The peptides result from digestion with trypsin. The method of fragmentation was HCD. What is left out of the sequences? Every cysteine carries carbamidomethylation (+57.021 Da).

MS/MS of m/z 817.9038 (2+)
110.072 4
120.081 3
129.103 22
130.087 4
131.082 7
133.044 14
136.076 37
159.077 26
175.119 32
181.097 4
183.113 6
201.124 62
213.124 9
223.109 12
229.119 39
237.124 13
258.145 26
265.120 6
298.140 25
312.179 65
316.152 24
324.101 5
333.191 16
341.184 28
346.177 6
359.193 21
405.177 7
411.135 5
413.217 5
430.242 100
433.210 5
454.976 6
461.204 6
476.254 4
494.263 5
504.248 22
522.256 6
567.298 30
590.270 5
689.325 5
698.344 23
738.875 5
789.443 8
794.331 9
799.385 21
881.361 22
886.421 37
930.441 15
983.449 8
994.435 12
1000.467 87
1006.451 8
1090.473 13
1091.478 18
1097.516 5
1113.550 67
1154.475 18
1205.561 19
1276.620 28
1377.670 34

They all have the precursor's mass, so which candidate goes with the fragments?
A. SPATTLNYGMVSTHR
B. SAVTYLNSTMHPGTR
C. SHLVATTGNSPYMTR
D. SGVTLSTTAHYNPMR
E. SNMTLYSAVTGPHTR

Choice B (SAVTYLNSTMHPGTR).

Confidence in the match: 99%
Fragment assignments:
175.12 → y1
333.19 → y3
430.24 → y4
567.30 → y5
698.34 → y6
799.39 → y7
886.42 → y8
1000.47 → y9
1113.55 → y10
1276.62 → y11
1377.67 → y12
689.33 → y12^2
738.88 → y13^2
159.08 → b2
258.15 → b3
359.19 → b4
522.26 → b5
1205.56 → b11
413.22 → y4-NH3
983.45 → y9-NH3
341.18 → b4-H2O
504.25 → b5-H2O
131.08 → a2
494.26 → a5
183.11 → internal VT-H2O
201.12 → internal VT
237.12 → internal TY-CO
265.12 → internal TY
110.07 → Imm-H
136.08 → Imm-Y